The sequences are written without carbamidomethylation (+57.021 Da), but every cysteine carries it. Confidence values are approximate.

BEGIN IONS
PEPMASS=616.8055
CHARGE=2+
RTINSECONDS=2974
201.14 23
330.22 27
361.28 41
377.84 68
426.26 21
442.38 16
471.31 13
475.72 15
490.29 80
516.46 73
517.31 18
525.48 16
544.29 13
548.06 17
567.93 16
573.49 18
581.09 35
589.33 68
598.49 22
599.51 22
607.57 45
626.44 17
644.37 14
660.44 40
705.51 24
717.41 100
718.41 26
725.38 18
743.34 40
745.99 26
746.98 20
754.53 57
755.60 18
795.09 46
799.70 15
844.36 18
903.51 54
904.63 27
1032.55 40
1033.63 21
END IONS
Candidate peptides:
- SIEWGAVEWR, 0.99
Modifications: none
Calculated mass: 1231.5986 Da
Precursor error: -1.7 ppm
Intensity explained: 52%
Bonds covered: 7 of 9
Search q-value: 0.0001
Protein match: Uncharacterized protein (Tb10.70.5900, Q38C50)
Protein positions: 450-459
Organism: Trypanosoma brucei
Observed mass: 1231.596 Da
Residues the ladder does not order: S1-I2, W9-R10
Peak labels: 717.41 is y6, 490.29 is y3, 589.33 is y4, 903.51 is y7, 607.57 is precursor-H2O 2+, 361.28 is y2, 743.34 is b7, 1032.55 is y8, 660.44 is y5, 904.63 is y7 M+1, 330.22 is b3, 718.41 is y6 M+1, 201.14 is b2, 1033.63 is y8 M+1, 725.38 is b7-H2O, 644.37 is b6

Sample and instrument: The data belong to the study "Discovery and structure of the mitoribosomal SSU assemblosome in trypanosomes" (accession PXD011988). Taxon: Trypanosoma brucei brucei TREU927. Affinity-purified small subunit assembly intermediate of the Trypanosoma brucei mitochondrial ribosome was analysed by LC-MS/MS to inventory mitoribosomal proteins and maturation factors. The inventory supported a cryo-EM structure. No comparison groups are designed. Peptides were generated by digestion with trypsin. The instrument used was LTQ Orbitrap Elite. Fragment masses are of low resolution, good to about 0.5 m/z.